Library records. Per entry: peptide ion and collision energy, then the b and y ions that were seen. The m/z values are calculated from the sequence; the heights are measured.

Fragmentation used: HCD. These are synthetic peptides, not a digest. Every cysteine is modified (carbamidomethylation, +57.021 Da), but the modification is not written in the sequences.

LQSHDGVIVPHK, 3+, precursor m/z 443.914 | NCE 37
147.113: I = 46 y1
191.116: I = 5 y3²⁺
242.150: I = 6 b2
284.172: I = 44 y2
381.224: I = 100 y3
425.725: I = 6 b8²⁺
466.241: I = 8 b4
480.293: I = 14 y4
638.289: I = 13 b6
737.358: I = 20 b7
850.442: I = 7 b8
864.494: I = 11 y8

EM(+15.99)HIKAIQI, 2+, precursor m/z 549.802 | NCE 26
132.102: I = 16 y1
260.160: I = 61 y2
277.085: I = 21 b2
363.684: I = 2 b6²⁺
373.245: I = 7 y3
411.763: I = 44 y7²⁺
414.144: I = 17 b3
420.226: I = 11 b7²⁺
444.282: I = 2 y4
484.255: I = 100 b8²⁺
485.281: I = 16 y8²⁺
527.228: I = 20 b4
572.377: I = 37 y5
655.323: I = 6 b5
685.461: I = 24 y6
726.360: I = 18 b6
822.520: I = 52 y7
839.444: I = 69 b7
967.503: I = 16 b8

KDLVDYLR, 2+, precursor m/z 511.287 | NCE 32
175.119: I = 14 y1
244.129: I = 14 b2
288.203: I = 4 y2
357.213: I = 8 b3
389.727: I = 1 y6²⁺
451.266: I = 32 y3
456.282: I = 3 b4
566.293: I = 36 y4
571.309: I = 5 b5
665.362: I = 37 y5
734.372: I = 2 b6
778.446: I = 57 y6
847.456: I = 1 b7
893.473: I = 100 y7

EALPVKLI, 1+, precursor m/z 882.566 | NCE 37
201.087: I = 100 b2
245.186: I = 9 y2
314.171: I = 35 b3
373.281: I = 63 y3
411.224: I = 18 b4
472.349: I = 4 y4
510.292: I = 6 b5
569.402: I = 23 y5
638.387: I = 5 b6
682.486: I = 3 y6
751.471: I = 12 b7

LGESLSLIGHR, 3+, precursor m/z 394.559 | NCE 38
171.113: I = 20 b2
175.119: I = 100 y1
300.155: I = 9 b3
369.199: I = 81 y3
482.283: I = 67 y4
595.367: I = 23 y5
682.399: I = 74 y6
795.484: I = 10 y7
882.516: I = 18 y8

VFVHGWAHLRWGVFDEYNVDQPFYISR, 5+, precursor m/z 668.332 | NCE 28
175.119: I = 6 y1
247.144: I = 11 b2
262.151: I = 11 y2
346.213: I = 2 b3
375.235: I = 14 y3
391.713: I = 51 y6²⁺
467.738: I = 1 b8²⁺
483.271: I = 4 b4
515.946: I = 2 b13³⁺
524.280: I = 2 b9²⁺
538.298: I = 40 y4
540.293: I = 3 b5
602.330: I = 3 b10²⁺
603.311: I = 15 b15³⁺
646.325: I = 49 b16³⁺
685.367: I = 26 y5
700.680: I = 13 b17³⁺
701.344: I = 12 y11²⁺
723.881: I = 3 b12²⁺
726.372: I = 4 b6
738.694: I = 40 b18³⁺
771.717: I = 4 b19³⁺
773.415: I = 11 b13²⁺
782.420: I = 100 y6
810.059: I = 8 b20³⁺
846.949: I = 6 b14²⁺
852.745: I = 3 b21³⁺
904.463: I = 13 b15²⁺
910.478: I = 11 y7
968.984: I = 41 b16²⁺
1025.505: I = 10 y8
1050.516: I = 21 b17²⁺
1107.537: I = 20 b18²⁺
1214.585: I = 3 b20²⁺

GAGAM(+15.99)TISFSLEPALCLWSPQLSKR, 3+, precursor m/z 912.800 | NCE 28
175.119: I = 46 y1
390.246: I = 17 y3
404.160: I = 47 b5
501.280: I = 18 y8²⁺
505.208: I = 20 b6
618.292: I = 16 b7
728.441: I = 54 y6
778.424: I = 95 y13²⁺
815.473: I = 60 y7
842.946: I = 44 y14²⁺
899.488: I = 34 y15²⁺
943.004: I = 35 y16²⁺
1001.553: I = 58 y8
1016.538: I = 43 y17²⁺
1060.054: I = 100 y18²⁺
1116.596: I = 52 y19²⁺
1167.120: I = 46 y20²⁺
1274.667: I = 33 y10
1555.841: I = 50 y13

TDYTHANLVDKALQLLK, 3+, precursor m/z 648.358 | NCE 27
147.113: I = 34 y1
217.082: I = 51 b2
260.197: I = 13 y2
373.281: I = 7 y3
380.145: I = 23 b3
402.170: I = 7 b7²⁺
407.281: I = 29 y7²⁺
458.712: I = 17 b8²⁺
464.795: I = 22 y8²⁺
481.193: I = 14 b4
501.340: I = 8 y4
514.329: I = 13 y9²⁺
565.759: I = 2 b10²⁺
570.871: I = 3 y10²⁺
614.424: I = 21 y5
618.252: I = 12 b5
627.893: I = 12 y11²⁺
629.807: I = 6 b11²⁺
663.411: I = 54 y12²⁺
665.325: I = 18 b12²⁺
685.461: I = 45 y6
689.289: I = 9 b6
721.867: I = 8 b13²⁺
731.941: I = 100 y13²⁺
782.464: I = 100 y14²⁺
785.897: I = 22 b14²⁺
803.332: I = 15 b7
813.556: I = 16 y7
842.439: I = 35 b15²⁺
863.996: I = 100 y15²⁺
898.981: I = 15 b16²⁺
916.416: I = 53 b8
921.510: I = 21 y16²⁺
928.583: I = 52 y8
1015.484: I = 19 b9
1027.651: I = 7 y9
1130.511: I = 22 b10

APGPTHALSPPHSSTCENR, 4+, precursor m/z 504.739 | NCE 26
169.097: I = 9 b2
175.119: I = 1 y1
226.119: I = 1 b3
281.143: I = 8 b6²⁺
289.162: I = 4 y2
316.661: I = 2 b7²⁺
373.203: I = 1 b8²⁺
388.537: I = 3 b12³⁺
416.719: I = 1 b9²⁺
417.547: I = 1 b13³⁺
418.204: I = 1 y3
427.177: I = 2 y7²⁺
465.246: I = 2 b10²⁺
495.707: I = 1 y8²⁺
531.579: I = 4 y14³⁺
544.233: I = 3 y9²⁺
561.278: I = 3 b6
565.262: I = 2 y15³⁺
578.235: I = 2 y4
582.301: I = 1 b12²⁺
592.759: I = 20 y10²⁺
597.613: I = 12 y16³⁺
616.620: I = 100 y17³⁺
632.315: I = 1 b7
636.275: I = 17 y11²⁺
648.971: I = 50 y18³⁺
679.283: I = 3 y5
692.817: I = 8 y12²⁺
728.336: I = 11 y13²⁺
796.865: I = 2 y14²⁺
853.347: I = 11 y7
990.406: I = 1 y8
1087.458: I = 1 y9